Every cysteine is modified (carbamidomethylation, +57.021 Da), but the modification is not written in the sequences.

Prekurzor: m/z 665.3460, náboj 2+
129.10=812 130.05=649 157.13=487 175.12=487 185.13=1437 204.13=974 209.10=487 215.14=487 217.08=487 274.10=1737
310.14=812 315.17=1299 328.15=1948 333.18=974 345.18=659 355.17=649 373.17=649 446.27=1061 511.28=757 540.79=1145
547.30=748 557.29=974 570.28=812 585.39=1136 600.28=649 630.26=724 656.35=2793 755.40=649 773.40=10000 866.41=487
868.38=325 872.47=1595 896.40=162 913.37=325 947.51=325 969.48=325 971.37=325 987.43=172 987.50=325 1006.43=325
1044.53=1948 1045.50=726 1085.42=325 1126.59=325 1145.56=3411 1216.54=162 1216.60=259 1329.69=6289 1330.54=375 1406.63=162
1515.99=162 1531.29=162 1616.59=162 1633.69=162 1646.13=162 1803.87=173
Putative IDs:
  IATGDVPETIEGK, probability 99%
Modifications: none
Formula: C57H96N14O22
Share of listed intensity explained: 75%
Backbone bonds with an ion: 10 of 12
Precursor neutral mass: 1328.677 Da
Order not fixed by the main ion series: P7-E8, G12-K13
Assignments:
129.10 → y1-H2O
157.13 → a2
185.13 → b2
204.13 → y2
274.10 → int(TGD)
315.17 → y3-H2O
328.15 → int(PET)
333.18 → y3
446.27 → y4
547.30 → y5
557.29 → b6
570.28 → int(PETIE)
600.28 → y12-NH3^2
656.35 → precursor-H2O^2
755.40 → y7-H2O
773.40 → y7
866.41 → b9-H2O
872.47 → y8
969.48 → y9-H2O
987.50 → y9
1044.53 → y10
1145.56 → y11
1216.60 → y12
1329.69 → precursor

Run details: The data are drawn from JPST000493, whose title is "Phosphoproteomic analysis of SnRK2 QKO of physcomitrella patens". Sample details: organism: Physcomitrella patens. The peptides come from proteins digested with trypsin. The mass spectrometer used for acquisition was TripleTOF 5600.